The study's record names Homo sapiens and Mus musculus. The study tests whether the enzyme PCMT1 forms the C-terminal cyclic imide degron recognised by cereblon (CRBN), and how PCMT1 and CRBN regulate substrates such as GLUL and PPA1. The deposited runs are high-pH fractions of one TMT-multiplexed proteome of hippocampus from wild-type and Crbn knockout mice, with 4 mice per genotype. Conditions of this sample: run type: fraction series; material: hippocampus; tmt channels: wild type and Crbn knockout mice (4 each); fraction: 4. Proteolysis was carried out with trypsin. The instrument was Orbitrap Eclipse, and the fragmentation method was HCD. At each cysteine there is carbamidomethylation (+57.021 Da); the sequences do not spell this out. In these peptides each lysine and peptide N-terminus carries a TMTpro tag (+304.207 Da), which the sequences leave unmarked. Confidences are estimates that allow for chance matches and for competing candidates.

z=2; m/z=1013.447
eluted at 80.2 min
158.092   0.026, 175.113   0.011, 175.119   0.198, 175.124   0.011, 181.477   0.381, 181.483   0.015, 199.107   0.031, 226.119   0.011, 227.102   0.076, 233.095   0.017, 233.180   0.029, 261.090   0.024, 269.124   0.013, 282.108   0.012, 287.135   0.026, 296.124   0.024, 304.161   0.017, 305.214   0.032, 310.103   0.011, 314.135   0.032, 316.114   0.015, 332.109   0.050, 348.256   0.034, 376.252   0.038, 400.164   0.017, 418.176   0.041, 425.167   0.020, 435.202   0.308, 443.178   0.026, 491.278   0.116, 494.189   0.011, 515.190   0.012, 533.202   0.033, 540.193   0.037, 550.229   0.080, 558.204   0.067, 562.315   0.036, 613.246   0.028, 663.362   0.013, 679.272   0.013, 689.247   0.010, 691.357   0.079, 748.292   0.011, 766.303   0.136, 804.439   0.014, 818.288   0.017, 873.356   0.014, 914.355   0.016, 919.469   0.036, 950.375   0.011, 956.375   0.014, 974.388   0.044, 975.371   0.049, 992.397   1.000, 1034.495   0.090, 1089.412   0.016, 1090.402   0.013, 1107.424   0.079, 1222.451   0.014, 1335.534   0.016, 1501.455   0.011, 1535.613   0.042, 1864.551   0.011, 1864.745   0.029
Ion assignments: y1-NH3 158.092, y1 175.119, internal PE-CO 199.107, internal PE 227.102, internal ME-CO 233.095, internal ME 261.090, y2-NH3 287.135, internal PES-H2O 296.124, y2 304.161, intact tag 305.214, internal PES 314.135, internal DAE 316.114, internal SED 332.109, a1 348.256, b1 376.252, y3-NH3 418.176, y3 435.202, internal PESE 443.178, b2 491.278, y4-NH3 533.202, y4 550.229, internal PESED 558.204, b3 562.315, a4 663.362, y5 679.272, internal PESEDM 689.247, b4 691.357, y6-H2O 748.292, y6 766.303, b5 804.439, b6 919.469, y8-H2O 974.388, y8-NH3 975.371, y8 992.397, b7 1034.495, y9-H2O 1089.412, y9-NH3 1090.402, y9 1107.424, y10 1222.451, y11 1335.534, y13 1535.613
Candidates:
* ADAELDDPESEDMER, probability 99%
Chemical formula: C75[13C]7H129N19[15N]2O36S
Monoisotopic mass: 2024.8805 Da
Matched intensity: 80%
Bonds covered: 13 of 14
From protein: Voltage-dependent calcium channel subunit alpha-2/delta-2 (Cacna2d2, Q6PHS9)
Observed mass: 2024.879 Da
Residues the ladder does not order: P8-E9